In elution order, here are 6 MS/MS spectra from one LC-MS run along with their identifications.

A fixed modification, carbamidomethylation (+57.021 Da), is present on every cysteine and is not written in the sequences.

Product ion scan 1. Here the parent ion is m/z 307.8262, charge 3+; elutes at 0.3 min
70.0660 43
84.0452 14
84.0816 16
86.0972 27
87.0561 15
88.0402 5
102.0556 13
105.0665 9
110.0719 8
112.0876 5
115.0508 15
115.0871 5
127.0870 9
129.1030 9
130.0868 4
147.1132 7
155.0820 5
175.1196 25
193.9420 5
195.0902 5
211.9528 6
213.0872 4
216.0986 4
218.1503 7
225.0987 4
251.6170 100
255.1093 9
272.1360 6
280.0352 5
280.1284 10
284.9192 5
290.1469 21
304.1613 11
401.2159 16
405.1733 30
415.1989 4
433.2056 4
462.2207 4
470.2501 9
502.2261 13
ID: LNSHSHAR
Confidence: 90%
Alternative assignments: n/a
Precursor error: -1.0 ppm
Backbone bonds with an ion: 3 of 7
Peak annotations: 175.1196: y1; 470.2501: y4; 304.1613: y5 2+; 86.0972: imm. L/I; 87.0561: imm. N; 110.0719: imm. H; 112.0876: imm. R-NH3

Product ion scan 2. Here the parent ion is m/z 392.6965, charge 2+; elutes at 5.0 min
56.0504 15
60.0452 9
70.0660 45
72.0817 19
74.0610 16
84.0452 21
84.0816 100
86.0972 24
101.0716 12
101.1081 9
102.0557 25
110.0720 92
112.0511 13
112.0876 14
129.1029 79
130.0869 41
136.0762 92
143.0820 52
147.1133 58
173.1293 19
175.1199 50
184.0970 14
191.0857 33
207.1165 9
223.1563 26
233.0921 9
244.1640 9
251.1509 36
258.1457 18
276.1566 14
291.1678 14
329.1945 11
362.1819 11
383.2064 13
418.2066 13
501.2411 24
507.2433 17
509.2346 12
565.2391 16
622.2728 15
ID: GPAPGEEK
Confidence: 90%
Alternative assignments: n/a
Precursor error: +2.8 ppm
Backbone bonds with an ion: 2 of 7
Species: Homo sapiens
Peak annotations: 147.1133: y1; 276.1566: y2; 509.2346: b6; 129.1029: y1-H2O; 130.0869: y1-NH3; 258.1457: y2-H2O; 362.1819: b5-H2O; 70.0660: imm. P; 84.0452: imm. E-H2O; 84.0816: imm. K-NH3; 101.1081: imm. K; 102.0557: imm. E

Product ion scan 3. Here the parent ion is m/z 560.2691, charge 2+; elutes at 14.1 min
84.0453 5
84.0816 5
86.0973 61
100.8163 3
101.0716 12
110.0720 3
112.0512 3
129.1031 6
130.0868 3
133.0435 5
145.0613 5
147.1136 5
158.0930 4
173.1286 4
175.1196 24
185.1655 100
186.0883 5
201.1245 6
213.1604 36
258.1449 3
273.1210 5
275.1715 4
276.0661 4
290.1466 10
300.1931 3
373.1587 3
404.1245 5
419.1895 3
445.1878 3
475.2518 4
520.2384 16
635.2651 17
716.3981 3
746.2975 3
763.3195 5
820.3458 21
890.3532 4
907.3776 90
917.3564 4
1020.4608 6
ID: VLSGQDTEDR
Confidence: 99%
Alternative assignments: n/a
Precursor error: +2.9 ppm
Backbone bonds with an ion: 9 of 9
Species: Homo sapiens
Peak annotations: 175.1196: y1; 290.1466: y2; 419.1895: y3; 520.2384: y4; 635.2651: y5; 763.3195: y6; 820.3458: y7; 907.3776: y8; 1020.4608: y9; 213.1604: b2; 300.1931: b3; 158.0930: y1-NH3; 273.1210: y2-NH3; 746.2975: y6-NH3; 373.1587: y6-H2O 2+; 890.3532: y8-NH3; 445.1878: y8-H2O 2+; 185.1655: a2; 145.0613: int(SG); 173.1286: int(LS-CO); 186.0883: int(GQ); 201.1245: int(LS); 258.1449: int(LSG); 84.0453: imm. E-H2O; 86.0973: imm. L/I; 101.0716: imm. Q

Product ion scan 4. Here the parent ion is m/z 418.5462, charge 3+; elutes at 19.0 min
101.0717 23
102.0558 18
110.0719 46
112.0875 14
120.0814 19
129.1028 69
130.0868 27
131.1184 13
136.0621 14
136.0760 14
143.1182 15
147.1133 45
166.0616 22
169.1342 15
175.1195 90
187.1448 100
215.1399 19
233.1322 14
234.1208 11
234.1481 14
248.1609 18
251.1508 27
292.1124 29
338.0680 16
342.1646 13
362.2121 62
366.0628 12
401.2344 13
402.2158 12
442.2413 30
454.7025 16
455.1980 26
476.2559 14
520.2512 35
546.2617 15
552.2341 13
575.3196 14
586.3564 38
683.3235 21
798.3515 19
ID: TLLSESSSQSSK
Confidence: 90%
Alternative assignments: n/a
Precursor error: +1.7 ppm
Backbone bonds with an ion: 3 of 11
Species: Homo sapiens
Peak annotations: 147.1133: y1; 234.1481: y2; 520.2512: y10 2+; 215.1399: b2; 129.1028: y1-H2O; 130.0868: y1-NH3; 454.7025: y9-H2O 2+; 455.1980: y9-NH3 2+; 187.1448: a2; 101.0717: imm. Q; 102.0558: imm. E

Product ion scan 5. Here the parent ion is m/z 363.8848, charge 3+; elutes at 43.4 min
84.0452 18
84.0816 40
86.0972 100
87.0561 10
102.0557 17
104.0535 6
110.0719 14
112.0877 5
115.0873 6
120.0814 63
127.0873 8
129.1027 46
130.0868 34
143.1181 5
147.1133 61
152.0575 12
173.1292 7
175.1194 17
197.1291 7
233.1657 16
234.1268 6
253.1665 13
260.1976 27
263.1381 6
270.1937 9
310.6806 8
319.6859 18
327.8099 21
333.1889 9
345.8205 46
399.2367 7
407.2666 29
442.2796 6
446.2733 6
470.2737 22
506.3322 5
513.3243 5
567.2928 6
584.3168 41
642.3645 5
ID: LRAENVFLK
Confidence: 99%
Alternative assignments: n/a
Precursor error: -1.5 ppm
Backbone bonds with an ion: 6 of 8
Species: Homo sapiens
Peak annotations: 147.1133: y1; 260.1976: y2; 407.2666: y3; 506.3322: y4; 270.1937: b2; 470.2737: b4; 584.3168: b5; 129.1027: y1-H2O; 130.0868: y1-NH3; 253.1665: b2-NH3; 127.0873: b2-NH3 2+; 567.2928: b5-NH3; 333.1889: b6-H2O 2+; 442.2796: a4; 84.0452: imm. E-H2O; 84.0816: imm. K-NH3; 86.0972: imm. L/I; 87.0561: imm. N; 102.0557: imm. E; 112.0877: imm. R-NH3; 120.0814: imm. F

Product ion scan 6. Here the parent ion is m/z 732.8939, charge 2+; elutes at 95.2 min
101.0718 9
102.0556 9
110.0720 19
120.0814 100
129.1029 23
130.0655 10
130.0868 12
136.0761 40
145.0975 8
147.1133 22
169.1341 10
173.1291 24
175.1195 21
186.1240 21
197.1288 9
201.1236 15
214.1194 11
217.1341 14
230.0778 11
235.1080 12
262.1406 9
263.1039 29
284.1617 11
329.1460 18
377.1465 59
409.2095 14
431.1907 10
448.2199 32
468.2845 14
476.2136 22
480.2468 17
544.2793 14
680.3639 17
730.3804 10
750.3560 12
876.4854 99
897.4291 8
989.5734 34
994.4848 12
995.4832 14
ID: FDNVLPVSLAFDK
Confidence: 99%
Alternative assignments: n/a
Precursor error: +4.9 ppm
Backbone bonds with an ion: 9 of 12
Species: Homo sapiens
Peak annotations: 147.1133: y1; 262.1406: y2; 409.2095: y3; 480.2468: y4; 680.3639: y6; 876.4854: y8; 989.5734: y9; 263.1039: b2; 377.1465: b3; 476.2136: b4; 129.1029: y1-H2O; 130.0868: y1-NH3; 235.1080: a2; 448.2199: a4; 169.1341: int(PV-CO); 173.1291: int(SL-CO); 186.1240: int(NV-CO); 197.1288: int(PV); 201.1236: int(SL); 214.1194: int(NV); 230.0778: int(DN); 284.1617: int(PVS); 329.1460: int(DNV); 468.2845: int(PVSLA); 120.0814: imm. F

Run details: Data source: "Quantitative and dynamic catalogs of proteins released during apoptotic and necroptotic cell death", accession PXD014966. Sample origin: Homo sapiens. Proteolysis was carried out with trypsin. Fragmentation was done with HCD.